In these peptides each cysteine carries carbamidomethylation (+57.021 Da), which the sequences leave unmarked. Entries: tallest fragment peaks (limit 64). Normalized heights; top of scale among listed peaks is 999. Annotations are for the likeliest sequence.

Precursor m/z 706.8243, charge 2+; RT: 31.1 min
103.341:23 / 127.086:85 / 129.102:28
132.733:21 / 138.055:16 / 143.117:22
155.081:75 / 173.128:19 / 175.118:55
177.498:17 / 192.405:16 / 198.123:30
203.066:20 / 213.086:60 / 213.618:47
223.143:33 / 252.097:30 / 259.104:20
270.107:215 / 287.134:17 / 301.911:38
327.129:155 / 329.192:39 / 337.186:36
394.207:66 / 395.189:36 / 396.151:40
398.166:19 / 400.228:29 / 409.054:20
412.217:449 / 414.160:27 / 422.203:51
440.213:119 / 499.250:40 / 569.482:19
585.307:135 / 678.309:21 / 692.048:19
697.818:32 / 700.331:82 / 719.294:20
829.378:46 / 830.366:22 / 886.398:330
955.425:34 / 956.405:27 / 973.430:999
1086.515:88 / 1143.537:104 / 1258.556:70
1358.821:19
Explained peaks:
* 175.118 = y(1)
* 329.192 = y(3)
* 400.228 = y(4)
* 585.307 = y(6)
* 700.331 = y(7)
* 829.378 = y(8)
* 886.398 = y(9)
* 973.430 = y(10)
* 1086.515 = y(11)
* 1143.537 = y(12)
* 1258.556 = y(13)
* 678.309 = y(14)(2+)
* 155.081 = b(2)
* 270.107 = b(3)
* 327.129 = b(4)
* 440.213 = b(5)
* 955.425 = y(10)-H2O
* 956.405 = y(10)-NH3
* 252.097 = b(3)-H2O
* 422.203 = b(5)-H2O
* 127.086 = a(2)
* 412.217 = a(5)
* 697.818 = precursor-H2O(2+)
* 213.086 = int. PD
Rank 1: GPDGISGEDGQAGPR
Confidence: near certain
Mods: none
Explained intensity: 82%
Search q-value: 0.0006
Source protein: Collagen alpha-1(XXVII) chain B (col27a1b, A0A2B4SXQ8)
Taxon: Stylophora pistillata

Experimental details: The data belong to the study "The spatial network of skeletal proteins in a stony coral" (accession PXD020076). Origin (species): Stylophora pistillata. Conditions of this sample: material: skeleton (cleaned skeletal powder); treatment: BS3 cross-linking; extract: EDTA-insoluble skeletal organic matrix. Digestion enzyme: trypsin. Mass spectrometer used: Q Exactive HF.